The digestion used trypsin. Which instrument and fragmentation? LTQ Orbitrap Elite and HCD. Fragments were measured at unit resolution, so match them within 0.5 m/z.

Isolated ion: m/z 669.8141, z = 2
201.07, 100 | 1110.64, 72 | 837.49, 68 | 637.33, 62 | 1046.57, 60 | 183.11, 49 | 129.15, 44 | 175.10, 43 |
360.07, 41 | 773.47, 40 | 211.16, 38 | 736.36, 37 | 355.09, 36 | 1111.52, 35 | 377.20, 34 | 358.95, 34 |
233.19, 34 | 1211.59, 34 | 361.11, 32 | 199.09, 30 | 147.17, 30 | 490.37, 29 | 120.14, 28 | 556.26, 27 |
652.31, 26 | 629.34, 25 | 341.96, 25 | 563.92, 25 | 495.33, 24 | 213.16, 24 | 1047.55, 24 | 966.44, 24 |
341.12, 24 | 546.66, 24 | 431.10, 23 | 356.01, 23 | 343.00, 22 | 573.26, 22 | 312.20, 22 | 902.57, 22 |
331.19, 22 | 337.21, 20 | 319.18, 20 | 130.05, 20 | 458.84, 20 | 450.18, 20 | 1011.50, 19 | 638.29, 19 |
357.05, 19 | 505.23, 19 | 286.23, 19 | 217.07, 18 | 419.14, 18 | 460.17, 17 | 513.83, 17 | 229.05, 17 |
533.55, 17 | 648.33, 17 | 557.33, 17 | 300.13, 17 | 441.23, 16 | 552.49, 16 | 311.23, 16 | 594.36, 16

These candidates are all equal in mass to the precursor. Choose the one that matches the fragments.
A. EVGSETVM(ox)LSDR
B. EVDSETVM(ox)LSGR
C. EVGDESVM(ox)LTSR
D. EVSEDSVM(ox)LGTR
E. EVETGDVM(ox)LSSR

EVGSETVM(ox)LSDR, labeled A. Matched b and y ion counts: 11 for A, 5 for B, 4 for C, 3 for D and 5 for E.

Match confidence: 99%
Fragment ions:
- 175.10: y1
- 201.07: a2
- 211.16: b2-18
- 229.05: b2
- 286.23: b3
- 377.20: y3
- 419.14: y7^2
- 490.37: y4
- 637.33: y5
- 638.29: y5 isotope
- 736.36: y6
- 837.49: y7
- 966.44: y8
- 1110.64: y10
- 1111.52: y10 isotope